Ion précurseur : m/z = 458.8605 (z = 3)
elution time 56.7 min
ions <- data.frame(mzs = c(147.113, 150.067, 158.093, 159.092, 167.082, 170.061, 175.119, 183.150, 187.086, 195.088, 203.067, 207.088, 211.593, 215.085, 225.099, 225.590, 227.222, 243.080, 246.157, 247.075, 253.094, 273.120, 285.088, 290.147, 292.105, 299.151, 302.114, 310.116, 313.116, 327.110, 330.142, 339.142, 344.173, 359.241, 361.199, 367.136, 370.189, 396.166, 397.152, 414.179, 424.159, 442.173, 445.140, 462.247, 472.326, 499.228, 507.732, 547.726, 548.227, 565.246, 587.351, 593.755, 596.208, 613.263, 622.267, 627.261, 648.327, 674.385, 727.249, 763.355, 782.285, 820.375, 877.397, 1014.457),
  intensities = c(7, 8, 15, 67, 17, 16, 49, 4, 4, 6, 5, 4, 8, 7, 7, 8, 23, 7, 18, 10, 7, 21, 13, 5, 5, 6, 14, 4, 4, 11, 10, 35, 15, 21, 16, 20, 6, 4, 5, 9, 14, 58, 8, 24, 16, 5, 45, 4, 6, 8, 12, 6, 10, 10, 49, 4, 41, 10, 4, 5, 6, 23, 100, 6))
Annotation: {"175.119": "y(1) +R", "361.199": "y(2) +W", "462.247": "y(3) +T", "648.327": "y(4) +W", "763.355": "y(5) +D", "820.375": "y(6) +G", "877.397": "y(7) +G", "1014.457": "y(8) +H", "507.732": "y(8)²⁺", "565.246": "y(9)²⁺ +D", "593.755": "y(10)²⁺ +G", "622.267": "y(11)²⁺ +G", "727.249": "b(8)", "158.093": "y(1)-NH3", "344.173": "y(2)-NH3", "613.263": "y(11)-H2O²⁺", "195.088": "internal-HG", "225.099": "internal-DH-CO", "253.094": "internal-DH", "302.114": "internal-DW", "310.116": "internal-GDH", "367.136": "internal-GGDH", "159.092": "imm W"}
Assignment: MGGDHGGDWTWR [99%]
Modified residues: none; Molecular formula: C59H79N19O18S; Calculated mass: 1373.5571 Da; Explained intensity: 54%; Backbone bonds with an ion: 11 of 11; From protein: Mannosyl-oligosaccharide glucosidase isoform X1 (mogs, A0AC58JCS0); Precursor neutral mass: 1373.560 Da; Residues the ladder does not order: none

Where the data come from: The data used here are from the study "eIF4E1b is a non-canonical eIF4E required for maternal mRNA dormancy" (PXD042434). Organism of origin: Danio rerio. The protease used was trypsin. Fragmentation | HCD.